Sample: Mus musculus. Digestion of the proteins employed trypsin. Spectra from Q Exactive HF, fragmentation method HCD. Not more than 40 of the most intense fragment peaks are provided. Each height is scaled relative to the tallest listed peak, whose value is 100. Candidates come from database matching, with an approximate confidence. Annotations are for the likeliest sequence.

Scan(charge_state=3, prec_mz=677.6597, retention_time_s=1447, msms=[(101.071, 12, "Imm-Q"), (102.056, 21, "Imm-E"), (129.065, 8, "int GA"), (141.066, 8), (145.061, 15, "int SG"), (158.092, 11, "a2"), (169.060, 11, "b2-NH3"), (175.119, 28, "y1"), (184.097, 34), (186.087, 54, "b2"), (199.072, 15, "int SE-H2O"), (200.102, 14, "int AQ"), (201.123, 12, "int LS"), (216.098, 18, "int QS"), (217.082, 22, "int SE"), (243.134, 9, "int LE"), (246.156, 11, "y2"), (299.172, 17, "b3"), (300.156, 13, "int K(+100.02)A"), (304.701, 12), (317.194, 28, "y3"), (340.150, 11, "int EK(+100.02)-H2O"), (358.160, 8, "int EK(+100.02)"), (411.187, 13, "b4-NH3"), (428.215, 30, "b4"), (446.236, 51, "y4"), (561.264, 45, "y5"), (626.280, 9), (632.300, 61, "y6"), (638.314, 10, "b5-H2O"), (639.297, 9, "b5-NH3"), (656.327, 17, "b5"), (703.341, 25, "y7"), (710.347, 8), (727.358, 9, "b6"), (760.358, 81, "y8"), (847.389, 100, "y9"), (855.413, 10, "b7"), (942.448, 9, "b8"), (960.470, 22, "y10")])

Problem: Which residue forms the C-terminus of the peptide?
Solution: Residue: arginine (R).

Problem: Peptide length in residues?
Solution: 19 residues in total.

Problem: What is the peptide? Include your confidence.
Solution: ANLEK(+100.02)AQSELSGAADEAAR, probability 99%

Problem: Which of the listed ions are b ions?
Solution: b2, b3, b4, b5, b6, b7 and b8.